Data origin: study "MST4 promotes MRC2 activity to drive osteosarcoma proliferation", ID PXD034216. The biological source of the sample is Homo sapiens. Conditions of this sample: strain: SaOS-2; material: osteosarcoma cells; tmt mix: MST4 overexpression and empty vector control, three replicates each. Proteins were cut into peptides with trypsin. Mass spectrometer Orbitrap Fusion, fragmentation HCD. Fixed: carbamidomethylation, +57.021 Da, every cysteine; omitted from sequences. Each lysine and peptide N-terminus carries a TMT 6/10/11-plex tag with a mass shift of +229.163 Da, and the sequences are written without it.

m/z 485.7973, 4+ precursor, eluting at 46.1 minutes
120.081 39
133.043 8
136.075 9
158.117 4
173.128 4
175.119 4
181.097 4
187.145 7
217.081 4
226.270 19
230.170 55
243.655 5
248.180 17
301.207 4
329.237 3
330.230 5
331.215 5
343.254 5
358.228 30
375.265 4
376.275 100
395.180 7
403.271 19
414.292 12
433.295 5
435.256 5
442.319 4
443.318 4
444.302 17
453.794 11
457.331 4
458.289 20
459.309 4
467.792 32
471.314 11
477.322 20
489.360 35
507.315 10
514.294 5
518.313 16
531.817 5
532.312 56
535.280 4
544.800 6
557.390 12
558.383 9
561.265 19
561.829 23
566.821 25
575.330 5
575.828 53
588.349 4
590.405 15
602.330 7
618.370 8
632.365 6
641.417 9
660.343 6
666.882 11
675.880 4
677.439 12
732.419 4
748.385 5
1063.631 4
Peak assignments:
imm. F: 120.081
internal ES: 217.081
whole tag: 230.170
y1: 376.275
b3^2: 403.271
b4^2: 467.792
y2: 489.360
b5^2: 532.312
b6-18^2: 566.821
b6^2: 575.828
y3: 590.405
b7^2: 632.365
b8-18^2: 666.882
b8^2: 675.880
y4: 677.439
Proposed sequence: KAFEESLSTLK (confidence 0.99)
Monoisotopic mass: 1939.1599 Da
Precursor error: +0.1 ppm
Backbone bonds with an ion: 8 of 10
Source protein: Endothelin-converting enzyme 1 (ECE1, P42892)
Protein positions: 473-483
Measured neutral mass: 1939.160 Da